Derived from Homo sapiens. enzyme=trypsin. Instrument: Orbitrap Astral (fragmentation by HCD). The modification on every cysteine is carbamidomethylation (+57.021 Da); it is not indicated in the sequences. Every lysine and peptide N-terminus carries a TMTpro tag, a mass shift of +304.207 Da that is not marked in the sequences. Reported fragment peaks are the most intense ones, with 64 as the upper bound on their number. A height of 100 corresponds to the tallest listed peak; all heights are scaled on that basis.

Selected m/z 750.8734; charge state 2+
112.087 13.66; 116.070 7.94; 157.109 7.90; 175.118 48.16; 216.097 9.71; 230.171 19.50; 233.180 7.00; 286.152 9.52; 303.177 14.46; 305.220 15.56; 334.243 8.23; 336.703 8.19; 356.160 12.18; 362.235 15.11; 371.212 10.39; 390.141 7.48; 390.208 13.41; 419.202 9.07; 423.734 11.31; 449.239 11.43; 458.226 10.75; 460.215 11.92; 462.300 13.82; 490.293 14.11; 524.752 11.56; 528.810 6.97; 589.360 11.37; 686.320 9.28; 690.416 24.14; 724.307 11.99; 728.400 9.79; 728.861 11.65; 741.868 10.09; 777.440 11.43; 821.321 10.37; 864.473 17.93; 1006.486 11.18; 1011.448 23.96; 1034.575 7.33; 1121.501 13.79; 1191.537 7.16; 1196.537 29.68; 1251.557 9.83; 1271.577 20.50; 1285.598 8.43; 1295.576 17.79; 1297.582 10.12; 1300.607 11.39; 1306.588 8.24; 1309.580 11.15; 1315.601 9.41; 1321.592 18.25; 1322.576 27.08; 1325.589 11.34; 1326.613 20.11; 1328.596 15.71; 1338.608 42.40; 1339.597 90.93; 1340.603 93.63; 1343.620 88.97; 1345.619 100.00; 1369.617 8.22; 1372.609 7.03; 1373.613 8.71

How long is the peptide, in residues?
11 amino acid residues.

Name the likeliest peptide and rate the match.
* GQVTSSCSSQR, probability 99%

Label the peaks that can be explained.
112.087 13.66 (R-NH3 immonium); 116.070 7.94 (unknown); 157.109 7.90 (y1-H2O); 175.118 48.16 (y1); 216.097 9.71 (unknown); 230.171 19.50 (unknown); 233.180 7.00 (unknown); 286.152 9.52 (y2-NH3); 303.177 14.46 (y2); 305.220 15.56 (unknown); 334.243 8.23 (a1); 336.703 8.19 (unknown); 356.160 12.18 (unknown); 362.235 15.11 (b1); 371.212 10.39 (unknown); 390.141 7.48 (unknown); 390.208 13.41 (y3); 419.202 9.07 (unknown); 423.734 11.31 (unknown); 449.239 11.43 (unknown); 458.226 10.75 (unknown); 460.215 11.92 (y4-NH3); 462.300 13.82 (a2); 490.293 14.11 (b2); 524.752 11.56 (unknown); 528.810 6.97 (unknown); 589.360 11.37 (b3); 686.320 9.28 (unknown); 690.416 24.14 (unknown); 724.307 11.99 (y6); 728.400 9.79 (unknown); 728.861 11.65 (unknown); 741.868 10.09 (precursor-H2O++); 777.440 11.43 (b5); 821.321 10.37 (unknown); 864.473 17.93 (b6); 1006.486 11.18 (b7-H2O); 1011.448 23.96 (y9); 1034.575 7.33 (unknown); 1121.501 13.79 (y10-H2O); 1191.537 7.16 (unknown); 1196.537 29.68 (unknown); 1251.557 9.83 (unknown); 1271.577 20.50 (unknown); 1285.598 8.43 (unknown); 1295.576 17.79 (unknown); 1297.582 10.12 (unknown); 1300.607 11.39 (unknown); 1306.588 8.24 (unknown); 1309.580 11.15 (unknown); 1315.601 9.41 (unknown); 1321.592 18.25 (unknown); 1322.576 27.08 (unknown); 1325.589 11.34 (unknown); 1326.613 20.11 (b10); 1328.596 15.71 (unknown); 1338.608 42.40 (unknown); 1339.597 90.93 (unknown); 1340.603 93.63 (unknown); 1343.620 88.97 (unknown); 1345.619 100.00 (unknown); 1369.617 8.22 (unknown); 1372.609 7.03 (unknown); 1373.613 8.71 (unknown)

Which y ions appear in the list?
y1, y2, y3, y6 and y9.